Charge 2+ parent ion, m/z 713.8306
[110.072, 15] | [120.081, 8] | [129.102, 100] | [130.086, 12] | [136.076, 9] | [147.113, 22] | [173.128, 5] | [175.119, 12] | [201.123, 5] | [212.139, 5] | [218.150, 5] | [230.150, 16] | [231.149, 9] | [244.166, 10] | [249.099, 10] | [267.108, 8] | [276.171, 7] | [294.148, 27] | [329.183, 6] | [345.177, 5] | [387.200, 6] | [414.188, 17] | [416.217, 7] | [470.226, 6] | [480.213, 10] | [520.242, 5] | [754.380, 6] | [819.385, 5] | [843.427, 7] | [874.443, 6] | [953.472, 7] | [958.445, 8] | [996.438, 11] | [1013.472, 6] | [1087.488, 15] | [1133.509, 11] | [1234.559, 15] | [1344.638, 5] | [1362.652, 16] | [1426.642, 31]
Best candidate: KFEDAT[Formyl]VQADM[Oxidation]K (prob. 85%) / something else (prob. 15%)
PTMs: formylation on T6 and oxidation on M11; Formula: C60H95N15O23S; Monoisotopic mass: 1425.6446 Da; Mass error: +1.4 ppm; Share of listed intensity explained: 56%
Explained peaks:
120.081 → imm(F)
129.102 → y1-H2O
130.086 → y1-NH3
147.113 → y1
230.150 → y2-CH4SO
276.171 → b2
294.148 → y2
345.177 → y3-CH4SO
387.200 → b3-H2O
416.217 → y4-CH4SO
480.213 → y4
520.242 → b4
819.385 → b7
958.445 → y9-CH4SO
1087.488 → y10-CH4SO
1133.509 → b10
1234.559 → y11-CH4SO

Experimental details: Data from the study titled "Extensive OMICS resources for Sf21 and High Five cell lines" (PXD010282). The study's record names Spodoptera frugiperda and Trichoplusia ni. Digestion: trypsin. Processing: isotope clusters collapsed and converted to charge 1; other peaks left as measured.